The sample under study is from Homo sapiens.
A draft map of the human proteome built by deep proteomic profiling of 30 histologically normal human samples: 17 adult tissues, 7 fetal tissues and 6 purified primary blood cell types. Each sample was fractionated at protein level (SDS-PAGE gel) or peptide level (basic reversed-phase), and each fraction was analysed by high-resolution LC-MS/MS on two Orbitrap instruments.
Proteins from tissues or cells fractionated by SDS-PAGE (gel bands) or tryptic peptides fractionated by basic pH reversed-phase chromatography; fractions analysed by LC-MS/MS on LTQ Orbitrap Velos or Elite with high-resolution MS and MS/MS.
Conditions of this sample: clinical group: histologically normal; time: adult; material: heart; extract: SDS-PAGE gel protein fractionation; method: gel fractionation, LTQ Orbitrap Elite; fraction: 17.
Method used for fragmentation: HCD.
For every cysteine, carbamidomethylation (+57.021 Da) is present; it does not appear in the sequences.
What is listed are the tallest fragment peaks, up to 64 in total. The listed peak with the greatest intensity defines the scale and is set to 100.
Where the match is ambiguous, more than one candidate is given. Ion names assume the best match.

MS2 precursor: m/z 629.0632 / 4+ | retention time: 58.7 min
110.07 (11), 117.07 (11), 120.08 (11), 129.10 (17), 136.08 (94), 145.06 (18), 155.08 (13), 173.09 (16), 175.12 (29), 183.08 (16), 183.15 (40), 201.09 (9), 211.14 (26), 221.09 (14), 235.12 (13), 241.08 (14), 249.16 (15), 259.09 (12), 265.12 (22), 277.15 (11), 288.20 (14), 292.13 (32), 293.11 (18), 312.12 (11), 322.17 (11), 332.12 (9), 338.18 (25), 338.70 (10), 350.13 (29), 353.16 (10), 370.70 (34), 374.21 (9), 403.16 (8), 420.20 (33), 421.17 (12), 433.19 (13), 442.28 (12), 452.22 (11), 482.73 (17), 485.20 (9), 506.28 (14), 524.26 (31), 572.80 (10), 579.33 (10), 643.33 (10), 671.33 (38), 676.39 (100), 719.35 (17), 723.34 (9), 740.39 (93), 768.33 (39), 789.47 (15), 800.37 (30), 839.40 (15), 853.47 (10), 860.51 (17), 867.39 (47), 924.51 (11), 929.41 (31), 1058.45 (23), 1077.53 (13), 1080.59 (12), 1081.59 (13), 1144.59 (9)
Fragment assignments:
- y1, 175.12
- y4, 506.28
- y5, 643.33
- y5²⁺, 322.17
- y6, 740.39
- y6²⁺, 370.70
- y7, 853.47
- y8, 924.51
- y10, 1144.59
- y10²⁺, 572.80
- b2, 145.06
- b8, 768.33
- b9, 867.39
- b10²⁺, 482.73
- b11, 1077.53
- y4-CH4SO, 442.28
- y5-CH4SO, 579.33
- y6-CH4SO, 676.39
- y6-CH4SO²⁺, 338.70
- y7-CH4SO, 789.47
- y8-CH4SO, 860.51
- y10-CH4SO, 1080.59
- a2, 117.07
- a9, 839.40
- GYA internal, 292.13
- YEG-H2O internal, 332.12
- VTH internal, 338.18
- YEG internal, 350.13
- THN internal, 353.16
- PIY internal, 374.21
- EGYA internal, 421.17
- VTHN internal, 452.22
- immonium H, 110.07
- immonium Y, 136.08
- y10-CH4SO+i, 1081.59
Top candidate: SGDGVTHNVPIYEGYALPHAIM(+15.99)R
Chance of being right: 0.99
Molecular formula: C111H169N31O34S
Share of listed intensity explained: 61%